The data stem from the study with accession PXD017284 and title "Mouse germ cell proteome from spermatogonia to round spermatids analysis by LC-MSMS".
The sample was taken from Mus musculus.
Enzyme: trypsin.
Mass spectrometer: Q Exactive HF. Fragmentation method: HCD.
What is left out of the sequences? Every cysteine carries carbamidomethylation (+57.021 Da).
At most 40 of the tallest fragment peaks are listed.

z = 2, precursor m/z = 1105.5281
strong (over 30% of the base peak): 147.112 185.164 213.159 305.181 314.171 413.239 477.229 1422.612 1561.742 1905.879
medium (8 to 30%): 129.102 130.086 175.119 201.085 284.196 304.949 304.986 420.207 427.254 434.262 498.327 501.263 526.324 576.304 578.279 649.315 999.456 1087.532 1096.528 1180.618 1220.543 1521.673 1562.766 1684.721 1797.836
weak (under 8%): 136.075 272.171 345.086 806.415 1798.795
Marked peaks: 305.181 y3, 213.159 b2, 185.164 a2, 1905.879 b18, 477.229 y5, 1561.742 b14, 147.112 y1, 413.239 b4, 1422.612 y14, 314.171 int LAE, 129.102 y1-18, 284.196 b3, 649.315 y7, 1684.721 y16, 1220.543 y12, 1521.673 y15, 578.279 y6, 1096.528 precursor-18^2, 999.456 y19^2, 130.086 y1-17, 201.085 int AE, 427.254 int LAEL, 498.327 a5, 420.207 y4, 1797.836 y17, 526.324 b5, 136.075 immonium Y
Possible sequences:
* VLAELYVSDREGNDATGDGTK: 0.99
PTMs: none; Monoisotopic mass: 2209.0499 Da; Precursor mass error: -3.7 ppm; Intensity explained: 85%; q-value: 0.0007; From protein: Asparagine--tRNA ligase, cytoplasmic (Nars1, Q8BP47); Residues: 13-33; Termini: one end was not made by the enzyme; Residues whose order the peaks leave open: V1-L2, S8-D9, R10-D14, G19-T20